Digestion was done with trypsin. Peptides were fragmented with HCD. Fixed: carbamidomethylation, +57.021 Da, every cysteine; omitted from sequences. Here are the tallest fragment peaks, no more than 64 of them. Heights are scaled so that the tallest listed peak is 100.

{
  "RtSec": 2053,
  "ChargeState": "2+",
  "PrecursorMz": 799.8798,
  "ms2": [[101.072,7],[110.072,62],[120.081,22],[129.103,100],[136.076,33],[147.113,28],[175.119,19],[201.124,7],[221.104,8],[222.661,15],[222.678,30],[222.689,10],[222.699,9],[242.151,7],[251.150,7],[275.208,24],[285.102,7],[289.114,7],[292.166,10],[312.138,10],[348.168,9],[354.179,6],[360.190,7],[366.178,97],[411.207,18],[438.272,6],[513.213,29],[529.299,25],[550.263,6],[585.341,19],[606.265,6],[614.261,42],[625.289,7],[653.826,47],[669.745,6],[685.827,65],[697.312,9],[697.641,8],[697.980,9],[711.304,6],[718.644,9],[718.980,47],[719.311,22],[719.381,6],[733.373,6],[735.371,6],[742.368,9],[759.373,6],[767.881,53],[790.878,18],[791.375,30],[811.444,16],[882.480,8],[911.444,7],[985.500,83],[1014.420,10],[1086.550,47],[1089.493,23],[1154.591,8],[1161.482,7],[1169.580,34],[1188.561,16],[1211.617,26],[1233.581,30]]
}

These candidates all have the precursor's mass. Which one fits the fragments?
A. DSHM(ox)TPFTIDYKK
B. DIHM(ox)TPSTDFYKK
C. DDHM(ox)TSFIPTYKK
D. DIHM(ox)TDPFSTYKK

Answer: B

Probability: 99%
Fragment assignments:
- 110.072: Imm-H
- 120.081: Imm-F
- 129.103: y1-H2O
- 136.076: Imm-Y
- 147.113: y1
- 201.124: a2
- 251.150: internal-IH
- 275.208: y2
- 285.102: internal-HM(ox)
- 292.166: internal-YK
- 348.168: b3-H2O
- 366.178: b3
- 438.272: y3
- 513.213: b4
- 550.263: b5-CH4SO
- 585.341: y4
- 614.261: b5
- 653.826: y11-CH4SO 2+
- 685.827: y11 2+
- 711.304: internal-PSTDFY
- 742.368: y12 2+
- 767.881: p-CH4SO 2+
- 790.878: p-H2O 2+
- 791.375: p-NH3 2+
- 985.500: y8
- 1014.420: b9
- 1086.550: y9
- 1161.482: b10
- 1169.580: y10-CH4SO
- 1233.581: y10